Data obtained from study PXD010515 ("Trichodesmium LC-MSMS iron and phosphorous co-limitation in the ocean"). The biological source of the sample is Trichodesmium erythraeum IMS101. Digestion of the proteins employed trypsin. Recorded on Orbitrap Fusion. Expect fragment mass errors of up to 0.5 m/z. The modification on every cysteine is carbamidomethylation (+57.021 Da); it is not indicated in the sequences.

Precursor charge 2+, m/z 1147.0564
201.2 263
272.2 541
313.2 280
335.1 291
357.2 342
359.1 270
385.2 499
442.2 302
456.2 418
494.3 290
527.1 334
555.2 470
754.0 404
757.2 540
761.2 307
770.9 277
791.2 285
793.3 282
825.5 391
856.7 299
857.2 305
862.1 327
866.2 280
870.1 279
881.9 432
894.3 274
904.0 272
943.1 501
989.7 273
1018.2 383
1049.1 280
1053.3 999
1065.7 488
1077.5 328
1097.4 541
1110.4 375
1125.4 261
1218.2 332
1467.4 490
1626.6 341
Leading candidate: DVGIVAISSNNIESHPDDAPDK (good, 90%)
Modifications: none
Chemical formula: C96H153N27O38
Error: +4.9 ppm
Matched intensity: 24%
Bond coverage: 7 of 21
Protein: Redoxin (Tery_3842, Q10XZ0)
Position in protein: 70-91
Organism: Trichodesmium erythraeum
Precursor neutral mass: 2292.098 Da
Order not shown by the fragments: D1-G3, V5-A6, I7-I12, E13-S14, P16-A19, P20-K22
Peaks accounted for: 272.2: b3, 357.2: a4, 359.1: y3, 385.2: b4, 555.2: b6, 757.2: y7, 870.1: y16^2+, 894.3: y8, 1110.4: y10